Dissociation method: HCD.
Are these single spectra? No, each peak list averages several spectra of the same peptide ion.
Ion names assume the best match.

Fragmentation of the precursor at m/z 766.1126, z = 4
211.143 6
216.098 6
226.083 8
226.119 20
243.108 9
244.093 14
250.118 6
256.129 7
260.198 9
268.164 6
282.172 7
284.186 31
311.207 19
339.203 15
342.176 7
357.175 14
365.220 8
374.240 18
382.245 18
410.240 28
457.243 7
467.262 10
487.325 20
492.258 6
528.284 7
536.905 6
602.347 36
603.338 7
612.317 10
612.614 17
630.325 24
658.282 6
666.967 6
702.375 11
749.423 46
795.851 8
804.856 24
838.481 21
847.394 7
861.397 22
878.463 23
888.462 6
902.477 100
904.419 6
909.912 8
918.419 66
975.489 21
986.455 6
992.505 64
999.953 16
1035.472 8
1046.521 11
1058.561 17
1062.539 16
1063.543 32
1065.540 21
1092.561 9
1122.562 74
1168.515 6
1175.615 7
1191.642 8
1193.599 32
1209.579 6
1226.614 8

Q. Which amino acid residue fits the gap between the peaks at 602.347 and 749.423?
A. The spacing of 147.076 matches phenylalanine (F), whose residue mass is 147.068.

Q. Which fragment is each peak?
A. 260.20 y2 +IK, 374.24 y3 +N, 487.33 y4 +L, 602.35 y5 +D, 749.42 y6 +F, 878.46 y7 +E, 992.51 y8 +N, 1063.54 y9 +A, 1226.61 y10 +Y, 256.13 b3 +PGT, 658.28 b6 +WTD, 804.86 b14 2+, 536.91 b14 3+, 861.40 b15 2+ +L, 918.42 b16 2+ +N, 612.61 b16 3+, 999.95 b17 2+ +Y, 666.97 b17 3+, 1035.47 b18 2+ +A, 1046.52 y9-NH3, 1209.58 y10-NH3, 795.85 b14-H2O 2+, 909.91 b16-NH3 2+, 216.10 int(NE-CO), 226.08 int(NE-H2O), 244.09 int(NE), 457.24 int(TQLN)

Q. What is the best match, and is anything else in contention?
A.
- PGTWTDESRHPDTQLNYANEFDLNIK (prob. 0.99)

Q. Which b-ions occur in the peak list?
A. b3, b6, b14, b15, b16, b17 and b18.

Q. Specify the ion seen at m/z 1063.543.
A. For m/z 1063.543, the assignment is y9: the last 9 residues (ANEFDLNIK), charge 1+.

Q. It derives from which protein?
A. Protease 7 (ompT, P09169), residues 112 to 137.

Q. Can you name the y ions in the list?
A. y2, y3, y4, y5, y6, y7, y8, y9 and y10.